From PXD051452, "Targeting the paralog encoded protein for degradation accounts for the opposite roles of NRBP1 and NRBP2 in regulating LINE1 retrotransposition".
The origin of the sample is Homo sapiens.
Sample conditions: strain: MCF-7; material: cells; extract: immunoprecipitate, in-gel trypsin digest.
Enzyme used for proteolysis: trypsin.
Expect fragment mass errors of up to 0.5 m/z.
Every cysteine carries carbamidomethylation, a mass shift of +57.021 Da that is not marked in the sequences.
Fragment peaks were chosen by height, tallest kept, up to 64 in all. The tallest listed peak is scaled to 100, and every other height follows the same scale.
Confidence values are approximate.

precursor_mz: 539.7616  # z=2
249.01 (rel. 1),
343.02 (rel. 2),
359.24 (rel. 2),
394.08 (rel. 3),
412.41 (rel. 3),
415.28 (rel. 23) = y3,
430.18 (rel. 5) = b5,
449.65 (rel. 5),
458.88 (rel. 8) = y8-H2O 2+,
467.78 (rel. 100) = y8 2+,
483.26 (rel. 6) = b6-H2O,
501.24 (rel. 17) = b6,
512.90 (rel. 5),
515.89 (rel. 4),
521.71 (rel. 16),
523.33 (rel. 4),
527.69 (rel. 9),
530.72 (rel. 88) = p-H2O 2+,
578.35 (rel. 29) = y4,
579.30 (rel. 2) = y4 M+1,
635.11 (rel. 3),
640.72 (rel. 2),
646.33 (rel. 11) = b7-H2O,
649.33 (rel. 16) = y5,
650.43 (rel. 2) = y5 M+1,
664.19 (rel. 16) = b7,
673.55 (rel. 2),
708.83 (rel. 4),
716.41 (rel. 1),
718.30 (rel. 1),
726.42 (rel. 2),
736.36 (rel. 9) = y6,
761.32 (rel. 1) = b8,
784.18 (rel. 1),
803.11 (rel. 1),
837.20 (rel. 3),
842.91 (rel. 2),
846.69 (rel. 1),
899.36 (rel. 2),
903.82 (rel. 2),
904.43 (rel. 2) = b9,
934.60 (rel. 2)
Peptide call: GSPTSAYPE[+14.0157]R (0.90)
Formula: C46H71N13O17
Error: -0.4 ppm
Explained intensity: 80%
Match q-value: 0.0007
Protein match: Protein FAM83H (FAM83H, Q6ZRV2)
Organism: Homo sapiens
Neutral mass: 1077.509 Da
Residues the ladder does not order: G1-S2, P3-T4